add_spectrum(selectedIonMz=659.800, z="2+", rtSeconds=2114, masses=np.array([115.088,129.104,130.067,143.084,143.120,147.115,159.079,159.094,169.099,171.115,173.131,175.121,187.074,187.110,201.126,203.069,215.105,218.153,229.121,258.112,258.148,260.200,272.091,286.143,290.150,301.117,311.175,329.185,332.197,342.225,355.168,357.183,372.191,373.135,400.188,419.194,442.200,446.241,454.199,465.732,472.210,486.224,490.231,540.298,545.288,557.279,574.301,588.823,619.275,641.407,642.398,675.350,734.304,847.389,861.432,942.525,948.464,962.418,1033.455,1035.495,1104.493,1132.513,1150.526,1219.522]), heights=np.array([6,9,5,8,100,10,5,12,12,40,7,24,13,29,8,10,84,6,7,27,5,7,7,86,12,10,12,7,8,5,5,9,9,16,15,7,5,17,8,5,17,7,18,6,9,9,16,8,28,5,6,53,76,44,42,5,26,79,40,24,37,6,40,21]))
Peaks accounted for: {"b3": 286.143, "b2": 215.105, "y8": 962.418, "y6": 734.304, "y7": 847.389, "y9": 1033.455, "y10": 1104.493, "a2": 187.110, "y5": 619.275, "int(DAA)": 258.112, "y1": 175.121, "y11": 1219.522, "y4": 490.231, "b5": 472.210, "int(DA)": 187.074, "y2": 290.150, "b4": 357.183, "b5-18": 454.199, "int(DI-28)": 201.126, "int(AA)": 143.084, "y3": 419.194, "int(DI)": 229.121, "a4": 329.185, "int(AA-28)": 115.088, "a3": 258.148, "int(DA-28)": 159.079}
Proposed peptides:
  VDAADIDEAEDR 99%
Modifications: none
Molecular formula: C52H83N15O25
Calculated monoisotopic mass: 1317.5685 Da
Share of listed intensity explained: 54%

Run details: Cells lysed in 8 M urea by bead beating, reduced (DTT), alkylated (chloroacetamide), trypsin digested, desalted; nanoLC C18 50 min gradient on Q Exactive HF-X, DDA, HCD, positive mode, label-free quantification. Sample details: material: bacterial cells; medium: meat simulation medium; time: exponential growth phase. Peptides were generated by digestion with trypsin. Acquired on Q Exactive HF-X with HCD.